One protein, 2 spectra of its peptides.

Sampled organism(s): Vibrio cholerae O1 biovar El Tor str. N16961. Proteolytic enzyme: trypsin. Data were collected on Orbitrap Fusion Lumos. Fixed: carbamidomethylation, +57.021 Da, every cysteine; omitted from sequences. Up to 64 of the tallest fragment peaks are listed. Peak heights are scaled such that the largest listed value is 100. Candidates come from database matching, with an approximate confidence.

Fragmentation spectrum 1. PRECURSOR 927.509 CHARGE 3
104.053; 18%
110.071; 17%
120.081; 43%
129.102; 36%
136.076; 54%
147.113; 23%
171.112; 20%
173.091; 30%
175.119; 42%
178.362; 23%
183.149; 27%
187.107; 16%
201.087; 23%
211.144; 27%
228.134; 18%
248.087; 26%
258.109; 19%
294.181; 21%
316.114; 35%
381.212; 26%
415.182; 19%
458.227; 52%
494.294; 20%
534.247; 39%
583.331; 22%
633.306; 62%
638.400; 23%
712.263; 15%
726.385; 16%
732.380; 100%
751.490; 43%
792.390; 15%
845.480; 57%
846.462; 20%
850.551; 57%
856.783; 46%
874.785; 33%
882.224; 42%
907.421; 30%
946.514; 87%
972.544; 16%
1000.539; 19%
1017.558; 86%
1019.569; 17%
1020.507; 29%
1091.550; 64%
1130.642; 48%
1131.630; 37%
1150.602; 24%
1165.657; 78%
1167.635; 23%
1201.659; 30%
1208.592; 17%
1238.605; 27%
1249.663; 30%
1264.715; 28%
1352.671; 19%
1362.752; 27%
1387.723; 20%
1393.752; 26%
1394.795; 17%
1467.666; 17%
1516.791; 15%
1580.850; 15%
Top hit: ASRPLLIVAEDVEGEALATLVVNNMR [probable, 90%]
Fragment ions:
732.380	y6
946.514	y8
1017.558	y9
1165.657	b11
633.306	y5
845.480	y7
850.551	b8
1130.642	y10
751.490	b7
175.119	y1
534.247	y4
316.114	internal AED
173.091	internal AT
1201.659	y11
1264.715	b12
211.144	internal PL
183.149	internal PL-CO
1393.752	b13
638.400	b6
201.087	internal AE
583.331	b11++
171.112	internal VA
1387.723	y13
258.109	internal GEA
415.182	internal VAED
1000.539	y9-NH3
104.053	M immonium
1516.791	y14

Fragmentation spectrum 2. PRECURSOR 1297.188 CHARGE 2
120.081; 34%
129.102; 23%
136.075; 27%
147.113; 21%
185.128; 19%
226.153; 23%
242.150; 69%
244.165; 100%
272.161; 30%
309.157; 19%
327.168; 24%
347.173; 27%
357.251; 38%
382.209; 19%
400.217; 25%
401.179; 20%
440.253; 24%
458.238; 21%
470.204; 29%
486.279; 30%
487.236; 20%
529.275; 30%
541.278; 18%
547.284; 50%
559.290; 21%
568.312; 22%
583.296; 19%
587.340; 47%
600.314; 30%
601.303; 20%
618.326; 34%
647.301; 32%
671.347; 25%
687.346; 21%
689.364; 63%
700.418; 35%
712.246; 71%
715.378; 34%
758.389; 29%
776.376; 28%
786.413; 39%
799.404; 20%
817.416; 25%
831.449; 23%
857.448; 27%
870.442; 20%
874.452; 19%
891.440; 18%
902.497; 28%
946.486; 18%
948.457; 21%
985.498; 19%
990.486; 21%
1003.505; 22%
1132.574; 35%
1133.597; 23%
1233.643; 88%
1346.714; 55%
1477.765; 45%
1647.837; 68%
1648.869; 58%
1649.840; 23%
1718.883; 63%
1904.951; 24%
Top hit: SALQFAASVAGLMITTEAMITELPK [secure, 99%]
Fragment ions:
244.165	y2
1233.643	y11
242.150	internal LQ
1647.837	y15
689.364	b7
1718.883	y16
1346.714	y12
547.284	b5
587.340	y5
1477.765	y13
357.251	y3
700.418	y6
1132.574	y10
120.081	F immonium
618.326	b6
272.161	b3
600.314	b6-H2O
529.275	b5-H2O
758.389	b8-H2O
902.497	y8
857.448	b9-H2O
671.347	b7-H2O
400.217	b4
831.449	y7
129.102	y1-H2O
226.153	y2-H2O
1003.505	b11
147.113	y1
601.303	b6-NH3
382.209	b4-H2O
185.128	internal AL
985.498	b11-H2O
946.486	b10

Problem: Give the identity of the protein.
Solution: Chaperonin GroEL 1 (groEL1, Q9KNR7).

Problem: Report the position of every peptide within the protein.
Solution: ASRPLLIVAEDVEGEALATLVVNNMR (243-268), SALQFAASVAGLMITTEAMITELPK (502-526).

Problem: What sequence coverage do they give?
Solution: 51 of 544 residues, which is 9%.